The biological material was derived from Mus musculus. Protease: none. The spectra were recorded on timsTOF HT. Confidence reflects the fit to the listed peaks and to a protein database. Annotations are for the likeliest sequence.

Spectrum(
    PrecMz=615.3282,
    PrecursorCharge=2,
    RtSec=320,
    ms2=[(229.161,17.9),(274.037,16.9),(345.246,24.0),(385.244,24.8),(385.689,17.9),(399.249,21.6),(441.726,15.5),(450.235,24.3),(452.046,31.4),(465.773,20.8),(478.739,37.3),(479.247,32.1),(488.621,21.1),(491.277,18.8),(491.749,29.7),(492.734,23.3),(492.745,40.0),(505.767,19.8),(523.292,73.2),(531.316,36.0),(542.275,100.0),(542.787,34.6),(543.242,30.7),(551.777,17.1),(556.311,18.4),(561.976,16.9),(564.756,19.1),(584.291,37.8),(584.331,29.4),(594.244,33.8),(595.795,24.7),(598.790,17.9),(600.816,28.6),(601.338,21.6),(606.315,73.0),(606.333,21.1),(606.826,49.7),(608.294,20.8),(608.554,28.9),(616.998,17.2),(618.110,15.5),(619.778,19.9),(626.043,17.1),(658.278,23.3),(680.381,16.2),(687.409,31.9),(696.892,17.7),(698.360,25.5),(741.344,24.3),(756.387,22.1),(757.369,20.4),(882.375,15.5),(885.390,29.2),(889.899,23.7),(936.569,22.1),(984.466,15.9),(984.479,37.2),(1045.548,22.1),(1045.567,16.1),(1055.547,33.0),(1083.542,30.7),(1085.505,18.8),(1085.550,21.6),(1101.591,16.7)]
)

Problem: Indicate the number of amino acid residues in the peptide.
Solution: It contains 11 residues.

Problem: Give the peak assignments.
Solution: y(3) +VVK at 345.246 | y(5) +GE at 531.316 | y(6) +R at 687.409 | y(8) 2+ +KD at 465.773 | y(9) +D at 1045.567 | y(9) 2+ at 523.292 | b(5) at 543.242 | b(9) at 984.479 | b(9) 2+ at 492.745 | b(10) +V at 1083.542 | b(10) 2+ at 542.275 | a(10) at 1055.547 | p-H2O 2+ at 606.315 | p-NH3 2+ at 606.826

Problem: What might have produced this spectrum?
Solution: SPDKDRGEVVK
Confidence in the match: near certain

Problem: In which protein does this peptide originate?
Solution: Acyl-coenzyme A synthetase ACSM1, mitochondrial (Acsm1, Q91VA0), residues 498 to 508.

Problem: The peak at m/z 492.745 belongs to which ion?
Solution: The ion b(9) 2+ gives the peak at m/z 492.745; it corresponds to the first 9 residues (SPDKDRGEV), charge 2+.

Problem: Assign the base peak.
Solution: Ion: b(10) 2+. m/z: 542.275. Corresponds to the first 10 residues (SPDKDRGEVV), charge 2+.

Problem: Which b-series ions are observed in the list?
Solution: b5, b9 and b10.